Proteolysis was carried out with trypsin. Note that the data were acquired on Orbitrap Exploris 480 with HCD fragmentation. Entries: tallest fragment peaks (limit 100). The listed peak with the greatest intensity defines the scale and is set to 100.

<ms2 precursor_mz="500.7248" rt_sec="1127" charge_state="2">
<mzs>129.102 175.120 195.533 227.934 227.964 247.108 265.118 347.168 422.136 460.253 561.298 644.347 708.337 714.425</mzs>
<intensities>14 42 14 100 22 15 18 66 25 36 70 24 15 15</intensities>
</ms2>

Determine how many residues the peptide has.
It contains 8 residues.

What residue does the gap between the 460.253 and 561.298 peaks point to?
A difference of 101.045 is observed; it matches threonine (T), residue mass 101.048.

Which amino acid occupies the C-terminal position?
Arginine (R)

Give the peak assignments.
y(1) (175.120); a(2) (265.118); y(3) (347.168); b(3)-H2O (422.136); y(4) (460.253); y(5) (561.298); y(6) (708.337)

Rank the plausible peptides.
EYM(ox)TIGDR, 99%

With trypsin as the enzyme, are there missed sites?
Missed sites: 0.

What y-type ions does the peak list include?
y1, y3, y4, y5 and y6.

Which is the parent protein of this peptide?
Alpha-1-acid glycoprotein 1 (LOC101726398, A0AAX6QW93, Heterocephalus glaber), residues 82 to 89; the same sequence is also encoded elsewhere (other genes: 1).

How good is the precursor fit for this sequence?
The error is +1.9 ppm, given a calculated m/z of 500.7238.